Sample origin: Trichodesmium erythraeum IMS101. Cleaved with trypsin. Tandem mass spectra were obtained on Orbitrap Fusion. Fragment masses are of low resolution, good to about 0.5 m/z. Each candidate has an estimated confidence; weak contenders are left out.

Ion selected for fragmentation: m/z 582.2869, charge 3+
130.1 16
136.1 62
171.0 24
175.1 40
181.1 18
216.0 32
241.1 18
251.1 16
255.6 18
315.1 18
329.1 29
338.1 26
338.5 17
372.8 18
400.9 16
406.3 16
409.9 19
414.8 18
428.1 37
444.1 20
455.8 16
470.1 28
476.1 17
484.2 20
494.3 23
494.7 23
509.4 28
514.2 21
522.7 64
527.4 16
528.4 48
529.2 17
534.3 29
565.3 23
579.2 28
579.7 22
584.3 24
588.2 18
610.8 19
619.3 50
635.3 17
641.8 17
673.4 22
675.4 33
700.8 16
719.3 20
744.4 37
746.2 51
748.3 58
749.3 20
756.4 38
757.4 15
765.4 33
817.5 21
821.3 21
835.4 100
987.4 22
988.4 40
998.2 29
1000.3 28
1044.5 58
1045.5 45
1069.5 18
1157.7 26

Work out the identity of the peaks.
175.1 = y1; 216.0 = b2; 372.8 = y6++; 494.3 = y9++; 522.7 = y10++; 579.2 = y11++; 588.2 = b5; 673.4 = y5; 700.8 = y13++; 744.4 = y6; 765.4 = y14++; 987.4 = y9; 1044.5 = y10; 1045.5 = y10 isotope; 1157.7 = y11

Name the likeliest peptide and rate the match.
SQENELGGGEAQELKR [confident, 99%]